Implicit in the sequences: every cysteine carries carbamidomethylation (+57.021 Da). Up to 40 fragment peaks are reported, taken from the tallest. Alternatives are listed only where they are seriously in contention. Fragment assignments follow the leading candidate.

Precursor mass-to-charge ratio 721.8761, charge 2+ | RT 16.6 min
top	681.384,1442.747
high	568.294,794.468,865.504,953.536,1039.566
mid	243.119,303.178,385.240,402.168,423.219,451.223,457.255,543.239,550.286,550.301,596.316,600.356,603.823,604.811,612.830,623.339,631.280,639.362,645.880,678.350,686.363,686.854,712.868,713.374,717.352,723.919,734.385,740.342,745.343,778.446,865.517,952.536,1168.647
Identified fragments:
303.178	y2 +QR
568.294	y4 +QH
681.384	y5 +L
794.468	y6 +L
865.504	y7 +A
952.536	y8 +S
1039.566	y9 +S
612.830	y11++ +GQ
686.363	y12++ +F
550.286	y4-H2O
603.823	y11-H2O++
631.280	b7-H2O
712.868	precursor-H2O++
713.374	precursor-NH3++
1442.747	precursor
Proposed peptides:
1. AFGQSSALLQHQR (confidence 99%)
Monoisotopic mass: 1441.7426 Da
Share of listed intensity explained: 69%
Backbone bonds with an ion: 9 of 12
Order not fixed by the main ion series: G3-Q4, Q10-H11, Q12-R13

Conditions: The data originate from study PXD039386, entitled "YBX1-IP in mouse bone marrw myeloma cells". The biological material was derived from Mus musculus. Proteins interacting with YBX1 were immunoprecipitated from total lysate of mouse bone marrow myeloma cells using a YBX1 antibody and identified by mass spectrometry. The proteins were cleaved with trypsin. For these measurements the instrument was Q Exactive HF and fragmentation was done by CID.